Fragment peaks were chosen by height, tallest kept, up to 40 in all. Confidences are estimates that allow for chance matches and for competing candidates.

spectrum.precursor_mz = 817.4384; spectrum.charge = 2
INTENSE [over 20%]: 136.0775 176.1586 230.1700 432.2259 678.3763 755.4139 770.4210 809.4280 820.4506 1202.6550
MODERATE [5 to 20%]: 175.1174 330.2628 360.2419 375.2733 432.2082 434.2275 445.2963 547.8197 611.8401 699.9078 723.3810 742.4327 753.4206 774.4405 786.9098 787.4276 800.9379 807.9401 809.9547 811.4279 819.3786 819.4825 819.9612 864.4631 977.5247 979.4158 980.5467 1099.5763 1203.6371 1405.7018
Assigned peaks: y4 at 678.3763, y5 +W at 864.4631, y6 +L at 977.5247, y8 +PQ at 1202.6550, b2 +(tmt)-SD at 432.2259, b5 +PQL at 770.4210, whole tag at 230.1700
Plausible peptides:
- (tmt)-SDPQLWAAC(cam)K(tmt), probability 90%
Modified residues: a TMT 6/10/11-plex tag on the N-terminus, carbamidomethylation on C9 and a TMT 6/10/11-plex tag on K10
Theoretical neutral mass: 1632.8700 Da
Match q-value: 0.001
Source protein: Golgi apparatus protein 1 (HaLaN_20773, A0A699ZWZ7)
Order not shown by the fragments: S1-D2, P3-Q4, A7-K10

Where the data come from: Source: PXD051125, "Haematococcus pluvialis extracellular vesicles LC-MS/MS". Enzyme: trypsin.